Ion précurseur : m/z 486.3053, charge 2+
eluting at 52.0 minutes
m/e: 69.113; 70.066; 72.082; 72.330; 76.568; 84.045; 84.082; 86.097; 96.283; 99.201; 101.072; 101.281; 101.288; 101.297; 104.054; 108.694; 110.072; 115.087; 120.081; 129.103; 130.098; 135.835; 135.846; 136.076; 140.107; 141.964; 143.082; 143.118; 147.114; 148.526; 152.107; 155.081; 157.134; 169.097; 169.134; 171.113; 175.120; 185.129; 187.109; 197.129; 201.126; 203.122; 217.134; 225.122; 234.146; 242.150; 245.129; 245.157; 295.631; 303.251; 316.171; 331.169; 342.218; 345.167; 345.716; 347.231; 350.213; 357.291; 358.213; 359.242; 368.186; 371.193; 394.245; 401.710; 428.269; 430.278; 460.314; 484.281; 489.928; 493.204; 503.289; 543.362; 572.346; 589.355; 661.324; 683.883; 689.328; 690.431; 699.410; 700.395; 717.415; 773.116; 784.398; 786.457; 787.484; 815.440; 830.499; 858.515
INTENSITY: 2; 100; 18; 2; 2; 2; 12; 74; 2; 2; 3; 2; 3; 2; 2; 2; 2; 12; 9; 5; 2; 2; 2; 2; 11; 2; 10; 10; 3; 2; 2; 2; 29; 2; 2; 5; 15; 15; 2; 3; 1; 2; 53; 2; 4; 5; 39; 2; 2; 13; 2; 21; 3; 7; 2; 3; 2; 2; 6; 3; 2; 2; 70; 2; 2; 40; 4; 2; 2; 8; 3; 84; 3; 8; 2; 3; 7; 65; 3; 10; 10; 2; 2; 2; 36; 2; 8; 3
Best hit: LAPFIAK[+56.0262]R
Confidence: probable
Calculated mass: 970.5964 Da | Bond coverage: 7 of 7 | Species: Homo sapiens | Order taken from the database: none
Marked peaks: 70.066: imm P | 86.097: imm L/I | 120.081: imm F | 157.134: a2 | 169.097: internal AP | 175.120: y1 | 185.129: b2 | 217.134: internal PF-CO | 245.129: internal PF | 342.218: y2-NH3 | 345.716: y5 2+ | 358.213: internal PFI | 359.242: y2 | 394.245: y6 2+ | 430.278: y3 | 543.362: y4 | 690.431: y5 | 787.484: y6 | 858.515: y7

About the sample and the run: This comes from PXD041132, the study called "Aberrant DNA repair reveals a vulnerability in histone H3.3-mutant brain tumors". Origin (species): Homo sapiens. Recorded for this sample: strain: U2OS; material: cells (histone gel bands from total extract). Digested with trypsin. Instrument: Q Exactive HF (fragmentation by HCD).